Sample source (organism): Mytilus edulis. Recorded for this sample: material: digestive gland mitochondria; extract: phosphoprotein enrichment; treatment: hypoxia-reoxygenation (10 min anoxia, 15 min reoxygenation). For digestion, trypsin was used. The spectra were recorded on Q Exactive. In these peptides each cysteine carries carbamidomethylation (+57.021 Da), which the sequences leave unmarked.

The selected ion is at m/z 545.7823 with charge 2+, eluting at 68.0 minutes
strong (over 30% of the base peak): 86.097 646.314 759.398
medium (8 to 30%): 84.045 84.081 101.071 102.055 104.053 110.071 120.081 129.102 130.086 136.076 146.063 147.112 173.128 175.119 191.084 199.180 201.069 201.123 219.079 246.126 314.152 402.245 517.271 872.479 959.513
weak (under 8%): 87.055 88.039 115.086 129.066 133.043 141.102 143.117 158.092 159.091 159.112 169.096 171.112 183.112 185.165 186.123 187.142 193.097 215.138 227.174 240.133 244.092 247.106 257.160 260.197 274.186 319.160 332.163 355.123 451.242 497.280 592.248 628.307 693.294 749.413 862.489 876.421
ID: MSLIEDQVR
Confidence: 0.99
Other candidates: none found
Elemental formula: C45H79N13O16S
Precursor mass error: +1.1 ppm
Share of listed intensity explained: 66%
Protein: Pleckstrin homology-like domain family B member 1,Pleckstrin homology-like domain family B member 3,Pleckstrin homology-like domain family B member 2 (MEDL_45466, A0A8S3TMA2)
Position in protein: 342-350
Protein's organism: Mytilus edulis
Precursor neutral mass: 1089.550 Da
Stretches of unproven order: none
Fragment ions: 84.05 [imm E-H2O], 86.10 [imm L/I], 88.04 [imm D], 101.07 [imm Q], 102.06 [imm E], 104.05 [imm M], 158.09 [y1-NH3], 173.13 [internal SL-CO], 175.12 [y1], 183.11 [internal SL-H2O], 191.08 [a2], 199.18 [internal LI-CO], 201.07 [b2-H2O], 201.12 [internal SL], 219.08 [b2], 227.17 [internal LI], 244.09 [internal DQ], 257.16 [y2-NH3], 274.19 [y2], 314.15 [b3-H2O], 332.16 [b3], 402.25 [y3], 517.27 [y4], 628.31 [y5-H2O], 646.31 [y5], 759.40 [y6], 872.48 [y7], 959.51 [y8]